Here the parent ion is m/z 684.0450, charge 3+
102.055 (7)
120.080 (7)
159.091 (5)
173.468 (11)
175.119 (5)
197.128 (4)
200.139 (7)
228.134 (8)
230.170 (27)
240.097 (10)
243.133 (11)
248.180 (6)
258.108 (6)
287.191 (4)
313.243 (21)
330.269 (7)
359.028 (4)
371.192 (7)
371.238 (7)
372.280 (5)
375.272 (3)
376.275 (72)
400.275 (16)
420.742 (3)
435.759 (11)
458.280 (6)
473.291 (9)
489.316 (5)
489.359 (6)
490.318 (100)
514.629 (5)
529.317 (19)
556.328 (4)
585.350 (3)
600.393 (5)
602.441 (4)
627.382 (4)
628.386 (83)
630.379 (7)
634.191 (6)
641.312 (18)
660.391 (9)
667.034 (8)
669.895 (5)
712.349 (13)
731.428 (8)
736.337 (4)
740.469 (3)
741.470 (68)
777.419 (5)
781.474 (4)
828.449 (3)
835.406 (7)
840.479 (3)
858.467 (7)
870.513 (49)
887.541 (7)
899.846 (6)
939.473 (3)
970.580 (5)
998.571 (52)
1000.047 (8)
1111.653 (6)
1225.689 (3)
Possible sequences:
- [TMT6plex]-VEAVLEQINIAC[Trioxidation]NK[TMT6plex] (confidence 90%)
Calculated monoisotopic mass: 2049.1182 Da
Precursor error: -2.4 ppm
Intensity explained: 70%
Backbone bonds with an ion: 12 of 13
From protein: Serine hydroxymethyltransferase (CTHT_0016310, G0S282)
Location: 372-385
Residues the ladder does not order: V1-E2
Peak labels: 102.055 = imm(E), 200.139 = internal IN-CO, 228.134 = internal IN, 230.170 = whole tag, 240.097 = internal EQ-H2O, 243.133 = internal LE, 258.108 = internal EQ, 371.192 = internal LEQ, 376.275 = y1+, 458.280 = b2+, 473.291 = y2-NH3+, 490.318 = y2+, 529.317 = b3+, 600.393 = a4+, 628.386 = b4+, 641.312 = y3+, 712.349 = y4+, 741.470 = b5+, 870.513 = b6+, 939.473 = y6+, 970.580 = a7+, 998.571 = b7+, 1111.653 = b8+, 1225.689 = b9+

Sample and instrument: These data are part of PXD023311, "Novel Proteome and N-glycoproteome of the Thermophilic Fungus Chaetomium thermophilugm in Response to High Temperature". The sample was taken from Thermochaetoides thermophila. The study asks how the thermophilic fungus Chaetomium thermophilum adapts to high temperature. Mycelia grown for 3 days at the minimum, optimum and maximum growth temperatures (30, 50 and 55 °C) were compared by TMT-labelled quantitative proteomics and HILIC-enriched N-glycoproteomics. Digestion of the proteins employed trypsin. Tandem mass spectra were obtained on Q Exactive Plus by means of HCD fragmentation.